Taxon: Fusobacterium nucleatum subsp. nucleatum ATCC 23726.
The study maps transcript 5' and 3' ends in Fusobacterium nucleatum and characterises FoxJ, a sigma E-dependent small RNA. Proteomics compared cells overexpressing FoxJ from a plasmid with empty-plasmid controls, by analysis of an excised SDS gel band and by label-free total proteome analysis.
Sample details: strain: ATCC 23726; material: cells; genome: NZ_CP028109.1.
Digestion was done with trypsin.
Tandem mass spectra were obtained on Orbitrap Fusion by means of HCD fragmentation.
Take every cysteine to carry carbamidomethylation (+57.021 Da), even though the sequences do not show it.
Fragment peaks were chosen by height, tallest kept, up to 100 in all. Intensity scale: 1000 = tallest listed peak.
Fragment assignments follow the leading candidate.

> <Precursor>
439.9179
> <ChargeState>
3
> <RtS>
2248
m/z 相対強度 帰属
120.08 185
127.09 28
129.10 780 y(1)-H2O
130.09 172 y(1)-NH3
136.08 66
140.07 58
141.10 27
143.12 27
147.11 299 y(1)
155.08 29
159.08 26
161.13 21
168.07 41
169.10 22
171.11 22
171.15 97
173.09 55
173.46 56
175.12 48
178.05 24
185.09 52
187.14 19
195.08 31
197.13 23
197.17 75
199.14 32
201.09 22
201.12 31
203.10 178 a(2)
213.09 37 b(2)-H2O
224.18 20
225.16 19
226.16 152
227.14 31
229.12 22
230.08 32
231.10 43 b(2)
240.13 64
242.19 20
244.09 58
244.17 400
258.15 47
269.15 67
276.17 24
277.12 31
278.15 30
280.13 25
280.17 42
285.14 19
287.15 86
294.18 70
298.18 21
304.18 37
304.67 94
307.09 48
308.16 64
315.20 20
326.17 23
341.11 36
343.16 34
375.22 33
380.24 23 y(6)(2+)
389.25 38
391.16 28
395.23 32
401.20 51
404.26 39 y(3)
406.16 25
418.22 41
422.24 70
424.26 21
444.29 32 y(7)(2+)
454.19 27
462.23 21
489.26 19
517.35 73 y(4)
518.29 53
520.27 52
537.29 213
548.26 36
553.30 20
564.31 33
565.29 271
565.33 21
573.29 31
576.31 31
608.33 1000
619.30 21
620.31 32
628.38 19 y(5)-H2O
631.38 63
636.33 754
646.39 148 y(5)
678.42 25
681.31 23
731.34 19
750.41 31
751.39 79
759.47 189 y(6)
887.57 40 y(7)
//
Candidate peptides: {"TEAEKLELTRK": 0.99}
PTMs: none
Formula: C56H100N16O20
Calculated mass: 1316.7300 Da
Precursor error: +1.4 ppm
Share of listed intensity explained: 26%
Bond coverage: 7 of 10
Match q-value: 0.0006
Source protein: Uncharacterized protein (HMPREF0397_2094, D5RFV9)
Measured neutral mass: 1316.732 Da
Apparently also in the isolation window: FRGGFAPK (2+), giving y(2) 244.17, b(2) 304.18, y(3) 315.20, b(4) 418.22, b(5) 565.29, y(6) 576.31, b(6) 636.33